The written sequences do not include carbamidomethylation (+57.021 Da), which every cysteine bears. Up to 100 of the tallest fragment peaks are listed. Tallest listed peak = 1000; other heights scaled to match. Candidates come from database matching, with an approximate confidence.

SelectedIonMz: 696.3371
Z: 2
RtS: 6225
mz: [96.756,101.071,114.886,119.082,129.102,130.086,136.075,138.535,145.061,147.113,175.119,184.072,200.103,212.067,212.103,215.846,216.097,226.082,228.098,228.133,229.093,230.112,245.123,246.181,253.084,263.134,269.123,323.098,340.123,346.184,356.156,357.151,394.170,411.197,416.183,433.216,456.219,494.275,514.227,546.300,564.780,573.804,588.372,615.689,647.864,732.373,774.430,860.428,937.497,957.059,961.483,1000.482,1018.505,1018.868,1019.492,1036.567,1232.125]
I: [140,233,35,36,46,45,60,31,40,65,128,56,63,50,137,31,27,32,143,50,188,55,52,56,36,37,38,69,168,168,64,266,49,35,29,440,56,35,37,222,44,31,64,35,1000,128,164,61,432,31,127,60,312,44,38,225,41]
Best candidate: SGTQGTQWLSGNR
Probability correct: 0.99
Lower-ranked matches: n/a
Mods: none | Calculated monoisotopic mass: 1390.6589 Da | Bonds covered: 8 of 12 | Protein match: MAM and LDL-receptor class A domain-containing protein 1 (TRIADDRAFT_59472, B3S5T8) | Protein positions: 1530-1542 | Order not shown by the fragments: S1-G2, T3-Q4, T6-Q7, G11-N12
Fragment matches: immonium Q (101.071), b2 (145.061), y1 (175.119), b3-18 (228.098), y3 (346.184), b4-18 (356.156), y4 (433.216), b6-18 (514.227), y5 (546.300), y10-18^2 (564.780), y6 (732.373), y8 (961.483), y9 (1018.505)
Probable co-eluting peptide: NNQVYGEQTIVK/2 at m/z 696.86, with y1 (147.113), b2 (229.093), y2 (246.181), b3 (357.151), b4 (456.219), y5 (588.372), y7 (774.430), y8 (937.497), y9 (1036.567)

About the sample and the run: Source organism: Trichoplax sp. H2. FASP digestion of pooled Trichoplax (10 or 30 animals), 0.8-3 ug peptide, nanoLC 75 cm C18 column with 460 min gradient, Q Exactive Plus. Sample details: material: whole animals. Cleaved with trypsin. Note that fragmentation was by HCD.